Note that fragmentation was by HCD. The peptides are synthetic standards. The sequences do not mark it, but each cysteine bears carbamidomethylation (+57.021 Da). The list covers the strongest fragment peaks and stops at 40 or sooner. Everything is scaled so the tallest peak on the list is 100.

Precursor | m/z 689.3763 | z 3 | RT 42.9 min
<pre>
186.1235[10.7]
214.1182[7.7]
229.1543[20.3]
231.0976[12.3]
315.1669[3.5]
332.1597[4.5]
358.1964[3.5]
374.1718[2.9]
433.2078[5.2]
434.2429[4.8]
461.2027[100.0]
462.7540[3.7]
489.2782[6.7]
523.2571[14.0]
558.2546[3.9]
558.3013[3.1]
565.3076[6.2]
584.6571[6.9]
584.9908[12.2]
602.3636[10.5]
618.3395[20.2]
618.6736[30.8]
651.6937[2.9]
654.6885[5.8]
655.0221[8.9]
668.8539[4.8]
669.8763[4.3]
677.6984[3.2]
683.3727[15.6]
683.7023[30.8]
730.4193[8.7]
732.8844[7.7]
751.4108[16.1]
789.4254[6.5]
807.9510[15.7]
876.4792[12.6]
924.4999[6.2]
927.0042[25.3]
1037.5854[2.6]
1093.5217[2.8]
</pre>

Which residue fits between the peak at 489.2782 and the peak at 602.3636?
The spacing comes out at 113.0854. That corresponds to leucine or isoleucine (L/I), residue mass 113.0841.

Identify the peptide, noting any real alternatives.
NVTHLYSTILGHQIGLSGR
How sure: secure

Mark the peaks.
186.12 is a2; 214.12 is b2; 315.17 is b3; 434.24 is y8^2+; 462.75 is y9^2+; 489.28 is y5; 565.31 is b5; 584.66 is y16^3+; 584.99 is y16^3+ isotope; 602.36 is y6; 618.34 is y17^3+; 618.67 is y17^3+ isotope; 668.85 is b12^2+; 669.88 is y13^2+; 683.37 is precursor-H2O^3+; 683.70 is precursor-NH3^3+; 730.42 is y7; 732.88 is b13^2+; 751.41 is y14^2+; 789.43 is b14^2+; 807.95 is y15^2+; 876.48 is y16^2+; 924.50 is y9; 927.00 is y17^2+; 1037.59 is y10